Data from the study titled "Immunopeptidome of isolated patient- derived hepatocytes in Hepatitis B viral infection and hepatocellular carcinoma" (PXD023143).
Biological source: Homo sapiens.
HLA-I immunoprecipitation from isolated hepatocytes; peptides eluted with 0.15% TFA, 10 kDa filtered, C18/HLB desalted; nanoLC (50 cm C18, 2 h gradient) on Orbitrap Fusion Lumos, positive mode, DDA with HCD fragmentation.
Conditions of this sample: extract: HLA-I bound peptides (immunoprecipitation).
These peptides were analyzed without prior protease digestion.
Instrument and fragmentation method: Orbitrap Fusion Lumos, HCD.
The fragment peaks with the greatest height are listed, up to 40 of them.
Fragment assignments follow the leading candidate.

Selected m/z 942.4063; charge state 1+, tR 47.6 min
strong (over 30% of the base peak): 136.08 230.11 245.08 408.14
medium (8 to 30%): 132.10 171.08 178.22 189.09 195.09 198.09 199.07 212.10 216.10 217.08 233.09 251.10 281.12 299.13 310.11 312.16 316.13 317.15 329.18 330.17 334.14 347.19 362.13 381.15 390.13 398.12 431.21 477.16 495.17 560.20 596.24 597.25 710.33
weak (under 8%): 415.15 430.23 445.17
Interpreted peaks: 132.10 [y1 +L], 347.19 [y3 +QS], 245.08 [b2 +DE], 408.14 [b3 +Y], 495.17 [b4 +S], 329.18 [y3-H2O], 430.23 [y4-H2O], 431.21 [y4-NH3], 477.16 [b4-H2O], 217.08 [a2], 171.08 [int ST-H2O], 189.09 [int ST], 198.09 [int QS-H2O], 212.10 [int TQ-H2O], 216.10 [int QS], 230.11 [int TQ], 233.09 [int YS-H2O], 251.10 [int YS], 299.13 [int STQ-H2O], 317.15 [int STQ], 136.08 [immonium Y]
Rank 1: DEYSTQSL 0.99
Mass error: +1.3 ppm
Matched intensity: 69%
Cleavages seen: 5 of 7
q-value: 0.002
Taxon: Homo sapiens
Measured neutral mass: 941.399 Da
Order not shown by the fragments: D1-E2, Q6-S7